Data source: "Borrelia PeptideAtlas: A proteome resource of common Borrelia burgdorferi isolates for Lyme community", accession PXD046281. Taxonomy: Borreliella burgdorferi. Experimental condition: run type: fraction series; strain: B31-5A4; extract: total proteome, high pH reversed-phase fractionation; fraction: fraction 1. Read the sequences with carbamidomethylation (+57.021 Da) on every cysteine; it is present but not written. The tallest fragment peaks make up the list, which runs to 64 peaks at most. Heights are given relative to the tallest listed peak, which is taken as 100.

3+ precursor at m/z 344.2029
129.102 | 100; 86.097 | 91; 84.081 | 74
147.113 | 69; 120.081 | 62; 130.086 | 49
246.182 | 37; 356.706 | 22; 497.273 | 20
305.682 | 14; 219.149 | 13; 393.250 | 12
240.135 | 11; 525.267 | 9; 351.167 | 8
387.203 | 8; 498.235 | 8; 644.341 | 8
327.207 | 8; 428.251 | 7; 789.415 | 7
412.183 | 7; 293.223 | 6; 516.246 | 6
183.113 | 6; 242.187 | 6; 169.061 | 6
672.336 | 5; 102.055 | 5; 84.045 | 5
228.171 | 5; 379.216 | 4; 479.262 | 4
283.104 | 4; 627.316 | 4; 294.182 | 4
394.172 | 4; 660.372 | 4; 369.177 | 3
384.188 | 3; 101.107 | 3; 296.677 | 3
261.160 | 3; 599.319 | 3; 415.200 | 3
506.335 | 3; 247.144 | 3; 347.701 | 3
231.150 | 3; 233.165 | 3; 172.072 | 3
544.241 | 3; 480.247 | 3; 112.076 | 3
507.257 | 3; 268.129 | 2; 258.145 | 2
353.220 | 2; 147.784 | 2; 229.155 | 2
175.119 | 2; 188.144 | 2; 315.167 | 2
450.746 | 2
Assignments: nothing assigned
Best hit: no peptide assigned
Neutral mass: 1029.587 Da